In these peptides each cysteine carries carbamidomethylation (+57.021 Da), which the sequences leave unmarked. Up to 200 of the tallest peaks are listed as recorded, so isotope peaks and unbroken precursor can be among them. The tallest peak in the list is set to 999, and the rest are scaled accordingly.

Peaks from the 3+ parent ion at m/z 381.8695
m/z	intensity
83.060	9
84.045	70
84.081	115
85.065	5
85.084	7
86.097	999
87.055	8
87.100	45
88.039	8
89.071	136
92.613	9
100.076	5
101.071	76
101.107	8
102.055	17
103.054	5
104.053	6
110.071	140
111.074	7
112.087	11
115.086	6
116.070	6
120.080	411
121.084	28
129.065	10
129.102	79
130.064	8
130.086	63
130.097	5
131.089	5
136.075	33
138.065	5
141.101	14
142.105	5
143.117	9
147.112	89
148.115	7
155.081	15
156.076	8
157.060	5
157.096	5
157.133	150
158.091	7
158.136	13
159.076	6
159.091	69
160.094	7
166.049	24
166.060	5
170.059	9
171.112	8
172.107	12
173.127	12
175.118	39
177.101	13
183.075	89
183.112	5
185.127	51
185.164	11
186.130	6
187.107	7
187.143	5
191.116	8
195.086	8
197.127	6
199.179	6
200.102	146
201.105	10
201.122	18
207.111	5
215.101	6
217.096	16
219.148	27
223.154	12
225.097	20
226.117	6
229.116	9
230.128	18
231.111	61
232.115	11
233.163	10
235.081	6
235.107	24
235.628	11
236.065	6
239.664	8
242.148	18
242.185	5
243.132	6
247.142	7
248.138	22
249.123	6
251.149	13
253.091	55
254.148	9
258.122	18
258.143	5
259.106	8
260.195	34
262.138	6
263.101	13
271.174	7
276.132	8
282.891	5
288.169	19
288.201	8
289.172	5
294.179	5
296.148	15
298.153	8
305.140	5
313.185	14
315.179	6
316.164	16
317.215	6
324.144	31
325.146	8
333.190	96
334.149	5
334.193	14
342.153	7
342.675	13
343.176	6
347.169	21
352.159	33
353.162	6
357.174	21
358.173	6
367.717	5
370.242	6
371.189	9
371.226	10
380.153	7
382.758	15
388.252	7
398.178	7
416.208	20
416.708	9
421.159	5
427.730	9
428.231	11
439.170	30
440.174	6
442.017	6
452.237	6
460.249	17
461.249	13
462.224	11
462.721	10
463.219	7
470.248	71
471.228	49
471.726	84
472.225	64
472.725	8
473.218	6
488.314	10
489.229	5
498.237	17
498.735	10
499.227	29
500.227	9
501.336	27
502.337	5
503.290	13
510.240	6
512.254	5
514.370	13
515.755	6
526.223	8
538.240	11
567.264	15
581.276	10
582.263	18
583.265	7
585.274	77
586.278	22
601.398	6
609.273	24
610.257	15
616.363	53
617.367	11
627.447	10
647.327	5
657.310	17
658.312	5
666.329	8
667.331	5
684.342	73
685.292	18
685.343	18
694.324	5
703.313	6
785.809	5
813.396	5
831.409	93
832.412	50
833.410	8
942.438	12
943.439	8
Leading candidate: LAQFVDHWK (0.99)
Mods: none | Precursor error: -0.5 ppm | Intensity explained: 72% | Backbone bonds with an ion: 8 of 8 | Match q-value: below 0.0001 | Neutral mass: 1142.587 Da | Residues whose order the peaks leave open: none
Labelled peaks: 86.097 -> imm(L/I), 120.080 -> imm(F), 157.133 -> a2, 200.102 -> AQ internal, 110.071 -> imm(H), 84.081 -> imm(K-NH3), 333.190 -> y2, 831.409 -> y6, 147.112 -> y1, 471.726 -> y7-NH3^2, 129.102 -> y1-H2O, 585.274 -> y4, 101.071 -> imm(Q), 684.342 -> y5, 470.248 -> y3, 84.045 -> imm(Q-NH3), 159.091 -> imm(W), 472.225 -> y7-NH3^2 13C, 130.086 -> y1-NH3, 253.091 -> DH internal, 185.127 -> b2, 832.412 -> y6 13C, 471.228 -> y7-H2O^2, 87.100 -> imm(L/I) 13C, 352.159 -> VDH internal, 324.144 -> HW internal, 439.170 -> DHW internal, 499.227 -> FVDH internal, 121.084 -> imm(F) 13C, 219.148 -> FV-CO internal, 248.138 -> QF-CO internal, 586.278 -> y4 13C, 347.169 -> AQF internal, 225.097 -> DH-CO internal, 416.208 -> y6^2, 685.343 -> y5 13C, 460.249 -> b4, 316.164 -> y2-NH3, 296.148 -> HW-CO internal, 567.264 -> y4-H2O, 334.193 -> y2 13C, 313.185 -> b3, 158.136 -> a2 13C, 342.675 -> y5^2, 172.107 -> AQ-CO internal, 942.438 -> y7-NH3, 538.240 -> VDHW internal, 235.628 -> y3^2, 201.105 -> AQ internal 13C, 500.227 -> FVDH internal 13C, 416.708 -> y6^2 13C, 943.439 -> y7-NH3 13C, 666.329 -> y5-H2O, 88.039 -> imm(D), 472.725 -> y7-NH3^2 13C2, 276.132 -> QF internal, 101.107 -> imm(K), 325.146 -> HW internal 13C, 833.410 -> y6 13C2, 187.107 -> VD-CO internal, 160.094 -> imm(W) 13C, 148.115 -> y1 13C, 247.142 -> FV internal, 85.084 -> imm(K-NH3) 13C, 111.074 -> imm(H) 13C, 343.176 -> y5^2 13C, 452.237 -> y3-H2O, 515.755 -> y8^2, 353.162 -> VDH internal 13C, 315.179 -> y2-H2O, 186.130 -> b2 13C, 215.101 -> VD internal, 440.174 -> DHW internal 13C, 813.396 -> y6-H2O, 131.089 -> y1-NH3 13C, 667.331 -> y5-H2O 13C

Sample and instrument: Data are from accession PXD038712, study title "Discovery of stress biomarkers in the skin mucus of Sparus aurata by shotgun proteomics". This one is from Sparus aurata. Conditions of this sample: material: skin mucus; treatment: hypoxia. The proteins were cleaved with trypsin. Note that the instrument was Q Exactive.